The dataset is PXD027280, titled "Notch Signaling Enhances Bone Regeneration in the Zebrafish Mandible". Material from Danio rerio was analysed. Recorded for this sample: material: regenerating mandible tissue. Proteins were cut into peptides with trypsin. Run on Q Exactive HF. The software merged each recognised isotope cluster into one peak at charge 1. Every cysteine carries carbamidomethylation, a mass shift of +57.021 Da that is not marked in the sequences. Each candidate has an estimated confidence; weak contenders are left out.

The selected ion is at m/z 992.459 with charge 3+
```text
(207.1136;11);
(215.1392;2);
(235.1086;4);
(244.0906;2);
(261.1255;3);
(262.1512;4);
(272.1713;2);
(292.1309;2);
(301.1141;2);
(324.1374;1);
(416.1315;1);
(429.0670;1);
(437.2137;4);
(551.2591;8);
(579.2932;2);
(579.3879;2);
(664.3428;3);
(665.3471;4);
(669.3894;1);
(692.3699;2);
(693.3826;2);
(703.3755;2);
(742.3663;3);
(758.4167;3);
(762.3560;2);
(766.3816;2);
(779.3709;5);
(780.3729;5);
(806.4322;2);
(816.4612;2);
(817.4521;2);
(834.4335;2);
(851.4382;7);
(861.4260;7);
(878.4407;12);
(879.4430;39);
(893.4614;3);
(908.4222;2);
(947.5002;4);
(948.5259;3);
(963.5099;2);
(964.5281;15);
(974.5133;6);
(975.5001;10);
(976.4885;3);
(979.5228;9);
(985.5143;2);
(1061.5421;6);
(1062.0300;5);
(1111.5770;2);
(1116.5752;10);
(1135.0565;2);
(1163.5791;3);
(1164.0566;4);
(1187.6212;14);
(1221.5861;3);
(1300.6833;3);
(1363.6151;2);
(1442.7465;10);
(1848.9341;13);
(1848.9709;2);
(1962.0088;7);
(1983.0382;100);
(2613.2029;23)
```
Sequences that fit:
- AYQGDDGFCLFESNAIAHYLSNDVLR (firm)
Formula: C131H191N35O43S
Monoisotopic mass: 2974.3556 Da
Intensity explained: 28%
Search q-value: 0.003
Source protein: Elongation factor 1-gamma (eef1g, Q6PE25)
Residues: 60-85
Observed mass: 2974.355 Da
Specificity: one end was not made by the enzyme
Stretches of unproven order: A1-Y2, G4-D6, E12-A15, S21-R26
Assignments: y6 (703.3755); y7 (816.4612); y8 (979.5228); y9 (1116.5752); y10 (1187.6212); y11 (1300.6833); y15²⁺ (851.4382); y16 (1848.9341); y17 (1962.0088); y18²⁺ (1061.5421); y19²⁺ (1135.0565); y20²⁺ (1163.5791); y23 (2613.2029); b2 (235.1086); a2 (207.1136); int QGD (301.1141)